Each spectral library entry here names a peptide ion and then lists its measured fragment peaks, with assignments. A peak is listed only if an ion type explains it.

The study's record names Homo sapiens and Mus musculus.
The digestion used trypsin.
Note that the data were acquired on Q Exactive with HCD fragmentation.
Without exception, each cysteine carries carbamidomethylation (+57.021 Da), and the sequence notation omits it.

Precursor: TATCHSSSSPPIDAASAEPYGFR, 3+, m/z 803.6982
175.119 | 16% [y1+]
225.099 | 14% [internal HS]
326.171 | 11% [internal PID]
423.224 | 50% [internal PPID]
451.178 | 10% [b9-H2O++]
494.265 | 9% [internal PPIDA]
499.705 | 17% [b10-H2O++]
508.711 | 11% [b10++]
548.234 | 9% [b11-H2O++]
557.236 | 11% [b11++]
639.325 | 97% [y5+]
671.296 | 9% [b13++]
671.797 | 9% [b13++ isotope]
706.809 | 18% [b14++]
745.867 | 20% [y14++]
746.370 | 23% [y14++ isotope]
750.359 | 13% [y6-H2O+]
768.366 | 47% [y6+]
839.406 | 50% [y7+]
901.345 | 52% [b9-H2O+]
919.355 | 36% [b9+]
926.438 | 100% [y8+]
997.473 | 52% [y9+]
1068.520 | 21% [y10+]
1183.541 | 39% [y11+]
Estimated probability: 99%

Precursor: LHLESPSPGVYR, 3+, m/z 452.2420
102.055 | 13% [imm. E]
110.072 | 36% [imm. H]
136.076 | 35% [imm. Y]
158.092 | 21% [y1-NH3+]
175.119 | 52% [y1+]
251.151 | 50% [b2+]
296.166 | 52% [y5++]
338.182 | 12% [y2+]
364.234 | 21% [b3+]
437.251 | 12% [y3+]
493.276 | 9% [b4+]
494.272 | 67% [y4+]
562.302 | 30% [b5-H2O+]
580.310 | 46% [b5+]
591.325 | 100% [y5+]
678.352 | 9% [y6+]
Estimated probability: 99%

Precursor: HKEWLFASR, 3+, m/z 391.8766
84.045 | 17% [imm. E-H2O]
84.081 | 26% [imm. K-NH3]
86.097 | 81% [imm. L/I]
102.055 | 9% [imm. E]
110.072 | 33% [imm. H]
112.087 | 5% [imm. R-NH3]
120.081 | 100% [imm. F]
158.093 | 7% [y1-NH3+]
159.092 | 9% [imm. W]
175.119 | 33% [y1+]
191.118 | 8% [internal FA-CO]
219.114 | 4% [internal FA]
245.124 | 5% [y2-NH3+]
262.151 | 7% [y2+]
291.145 | 4% [b4++]
333.188 | 29% [y3+]
480.256 | 44% [y4+]
581.284 | 5% [b4+]
593.338 | 5% [y5+]
Estimated probability: 98%